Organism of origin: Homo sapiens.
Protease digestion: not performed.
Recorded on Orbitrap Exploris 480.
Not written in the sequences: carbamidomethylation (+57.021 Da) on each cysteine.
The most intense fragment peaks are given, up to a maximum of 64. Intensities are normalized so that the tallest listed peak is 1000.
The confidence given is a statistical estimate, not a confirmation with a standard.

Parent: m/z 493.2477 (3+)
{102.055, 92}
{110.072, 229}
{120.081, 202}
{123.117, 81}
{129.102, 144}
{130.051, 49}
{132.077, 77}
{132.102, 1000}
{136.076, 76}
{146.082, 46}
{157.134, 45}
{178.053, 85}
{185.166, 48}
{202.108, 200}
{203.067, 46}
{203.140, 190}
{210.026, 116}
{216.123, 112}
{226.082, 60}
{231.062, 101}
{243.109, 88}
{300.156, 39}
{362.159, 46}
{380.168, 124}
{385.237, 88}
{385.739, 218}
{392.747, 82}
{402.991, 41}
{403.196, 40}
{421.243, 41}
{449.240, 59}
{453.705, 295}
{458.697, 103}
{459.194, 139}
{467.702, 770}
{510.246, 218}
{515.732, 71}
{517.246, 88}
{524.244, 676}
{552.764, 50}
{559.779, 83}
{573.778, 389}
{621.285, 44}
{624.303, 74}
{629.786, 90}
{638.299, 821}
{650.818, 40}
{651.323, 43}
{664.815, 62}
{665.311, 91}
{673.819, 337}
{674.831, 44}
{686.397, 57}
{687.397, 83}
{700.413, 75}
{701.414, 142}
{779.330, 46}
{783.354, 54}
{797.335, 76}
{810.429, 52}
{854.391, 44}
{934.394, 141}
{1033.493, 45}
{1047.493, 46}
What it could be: {"NQHLCGSHLVEAL": "high, 99%"}
Modified residues: only the fixed ones; Chemical formula: C62H100N20O20S; Precursor mass error: +4.7 ppm; Share of listed intensity explained: 61%; Bonds covered: 8 of 12; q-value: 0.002; Precursor neutral mass: 1476.721 Da; Order taken from the database: N1-Q2, L4-S7
Ions assigned:
  102.06 imm(E)
  110.07 imm(H)
  132.10 y1+
  203.14 y2+
  226.08 b2-NH3+
  243.11 b2+
  300.16 internal VEA
  362.16 b3-H2O+
  380.17 b3+
  458.70 b8-H2O++
  459.19 b8-NH3++
  467.70 b8++
  515.73 b9-NH3++
  524.24 b9++
  573.78 b10++
  629.79 b11-NH3++
  638.30 b11++
  664.82 b12-H2O++
  665.31 b12-NH3++
  673.82 b12++
  779.33 b7-H2O+
  797.34 b7+
  934.39 b8+